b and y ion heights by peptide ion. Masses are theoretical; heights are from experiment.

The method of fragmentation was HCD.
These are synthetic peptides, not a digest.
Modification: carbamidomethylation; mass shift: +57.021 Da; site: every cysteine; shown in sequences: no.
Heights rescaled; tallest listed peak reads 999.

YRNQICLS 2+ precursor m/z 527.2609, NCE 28
(106.0499 53) (y1),(219.1339 397) (y2),(281.6403 56) (b4^2+),(320.1717 72) (b2),(338.1823 158) (b5^2+),(379.1646 225) (y3),(418.1976 428) (b6^2+),(434.2146 49) (b3),
(474.7396 61) (b7^2+),(492.2487 25) (y4),(562.2732 309) (b4),(675.3573 874) (b5),(835.3879 999) (b6),(948.4720 136) (b7)

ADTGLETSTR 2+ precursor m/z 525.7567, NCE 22
(175.1190 29) (y1),(187.0713 209) (b2),(276.1666 49) (y2),(288.1190 198) (b3),(345.1405 98) (b4),(353.6901 35) (y6^2+),(363.1987 144) (y3),(382.2009 10) (y7^2+),
(432.7247 999) (y8^2+),(458.2245 314) (b5),(464.2463 416) (y4),(490.2382 78) (y9^2+),(587.2672 117) (b6),(593.2889 758) (y5),(688.3148 33) (b7),(706.3730 170) (y6),
(763.3945 318) (y7),(775.3469 7) (b8),(864.4421 175) (y8),(876.3945 4) (b9),(979.4691 16) (y9)

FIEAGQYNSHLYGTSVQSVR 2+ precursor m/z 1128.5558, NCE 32
(175.1190 221) (y1),(261.1598 316) (b2),(274.1874 51) (y2),(361.2194 163) (y3),(390.2024 206) (b3),(461.2395 92) (b4),(489.2780 184) (y4),(518.2609 52) (b5),
(588.3464 90) (y5),(623.8306 25) (y11^2+),(646.3195 69) (b6),(675.3784 237) (y6),(724.3680 45) (y13^2+),(776.4261 130) (y7),(805.8997 96) (y14^2+),(809.3828 76) (b7),
(833.4476 749) (y8),(869.9290 62) (y15^2+),(898.4398 182) (y16^2+),(923.4258 36) (b8),(933.9583 270) (y17^2+),(996.5109 999) (y9),(998.4796 259) (y18^2+),(1010.4578 40) (b9),
(1055.0216 37) (y19^2+),(1109.5950 589) (y10),(1147.5167 170) (b10),(1246.6538 412) (y11),(1260.6007 205) (b11),(1333.6859 363) (y12),(1423.6641 96) (b12),(1447.7288 360) (y13),
(1480.6855 28) (b13),(1581.7333 18) (b14),(1610.7921 225) (y14),(1738.8507 42) (y15),(1795.8722 87) (y16),(1866.9093 26) (y17),(1995.9519 26) (y18)

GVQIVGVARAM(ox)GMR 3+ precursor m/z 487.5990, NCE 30
(157.0972 256) (b2),(175.1190 361) (y1),(285.1557 516) (b3),(398.2398 91) (b4),(404.6995 137) (y7^2+),(454.2337 123) (y8^2+),(482.7444 997) (y9^2+),(532.2786 999) (y10^2+),
(588.8206 725) (y11^2+),(652.8499 687) (y12^2+),(702.3842 45) (y13^2+)

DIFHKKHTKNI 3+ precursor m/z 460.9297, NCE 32
(132.1019 142) (y1),(229.1183 367) (b2),(246.1448 122) (y2),(306.6768 124) (y5^2+),(370.7243 30) (y6^2+),(374.2398 68) (y3),(376.1867 6) (b3),(385.2214 166) (b6^2+),
(434.7718 98) (y7^2+),(453.7509 29) (b7^2+),(475.2875 91) (y4),(503.3012 500) (y8^2+),(513.2456 47) (b4),(568.3222 386) (b9^2+),(576.8354 999) (y9^2+),(612.3464 112) (y5),
(625.3436 144) (b10^2+),(633.3775 18) (y10^2+),(641.3406 59) (b5),(740.4413 58) (y6),(769.4355 31) (b6),(868.5363 84) (y7),(1005.5952 4) (y8),(1007.5421 9) (b8)

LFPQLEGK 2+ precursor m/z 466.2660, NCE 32
(147.1128 36) (y1),(204.1343 137) (y2),(261.1598 134) (b2),(333.1768 68) (y3),(336.1898 722) (y6^2+),(409.7240 36) (y7^2+),(446.2609 215) (y4),(574.3195 121) (y5),
(671.3723 999) (y6),(818.4407 42) (y7)

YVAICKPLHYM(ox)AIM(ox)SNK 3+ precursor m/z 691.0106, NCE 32
(147.1128 209) (y1),(261.1557 110) (y2),(263.1390 999) (b2),(334.1761 599) (b3),(348.1878 159) (y3),(447.2602 30) (b4),(473.2650 33) (b8^2+),(495.2232 134) (y4),
(495.2252 134) (y8^2+),(563.7546 71) (y9^2+),(608.3073 79) (y5),(668.8231 169) (y11^2+),(679.3444 126) (y6),(732.3623 57) (b12^2+),(732.8705 151) (y12^2+),(735.3858 26) (b6),
(812.8859 210) (y13^2+),(826.3798 53) (y7),(869.4279 110) (y14^2+),(904.9464 235) (y15^2+),(905.9380 293) (b15^2+),(954.4807 24) (y16^2+),(989.4431 105) (y8),(1082.5815 29) (b9),
(1126.5020 62) (y9),(1336.6388 128) (y11)